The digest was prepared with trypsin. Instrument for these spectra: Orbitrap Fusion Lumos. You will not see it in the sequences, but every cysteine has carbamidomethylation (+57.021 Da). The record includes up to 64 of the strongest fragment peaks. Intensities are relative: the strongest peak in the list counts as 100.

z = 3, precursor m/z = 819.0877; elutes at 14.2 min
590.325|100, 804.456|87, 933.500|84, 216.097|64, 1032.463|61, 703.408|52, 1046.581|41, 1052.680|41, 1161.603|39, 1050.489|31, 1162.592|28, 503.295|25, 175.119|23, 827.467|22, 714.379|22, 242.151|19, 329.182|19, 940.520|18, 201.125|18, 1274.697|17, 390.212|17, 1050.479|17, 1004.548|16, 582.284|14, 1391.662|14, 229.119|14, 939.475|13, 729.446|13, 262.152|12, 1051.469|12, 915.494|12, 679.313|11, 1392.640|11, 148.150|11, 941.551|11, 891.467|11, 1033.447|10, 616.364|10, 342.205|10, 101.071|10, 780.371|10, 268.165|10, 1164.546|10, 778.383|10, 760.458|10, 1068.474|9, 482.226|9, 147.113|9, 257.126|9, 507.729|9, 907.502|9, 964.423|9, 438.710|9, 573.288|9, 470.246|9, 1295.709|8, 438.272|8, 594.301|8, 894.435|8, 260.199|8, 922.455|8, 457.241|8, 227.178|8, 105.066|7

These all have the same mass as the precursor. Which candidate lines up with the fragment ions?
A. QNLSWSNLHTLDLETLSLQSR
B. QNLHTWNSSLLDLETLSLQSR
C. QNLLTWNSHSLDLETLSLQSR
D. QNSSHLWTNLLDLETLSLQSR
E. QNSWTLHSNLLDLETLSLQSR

Answer: B

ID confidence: 0.99
Peak assignments: 175.119 = y1 | 262.152 = y2 | 390.212 = y3 | 503.295 = y4 | 590.325 = y5 | 703.408 = y6 | 804.456 = y7 | 933.500 = y8 | 1046.581 = y9 | 1161.603 = y10 | 1274.697 = y11 | 594.301 = b5 | 780.371 = b6 | 894.435 = b7 | 1068.474 = b9 | 573.288 = y5-NH3 | 915.494 = y8-H2O | 438.710 = b7-H2O 2+ | 964.423 = b8-NH3 | 482.226 = b8-H2O 2+ | 1050.479 = b9-H2O | 1051.469 = b9-NH3 | 1164.546 = b10-NH3 | 582.284 = b10-H2O 2+ | 1391.662 = b12-H2O | 1392.640 = b12-NH3 | 101.071 = a1 | 201.125 = int(SL) | 216.097 = int(QS) | 229.119 = int(LD) | 242.151 = int(LQ) | 329.182 = int(SLQ) | 342.205 = int(LLD)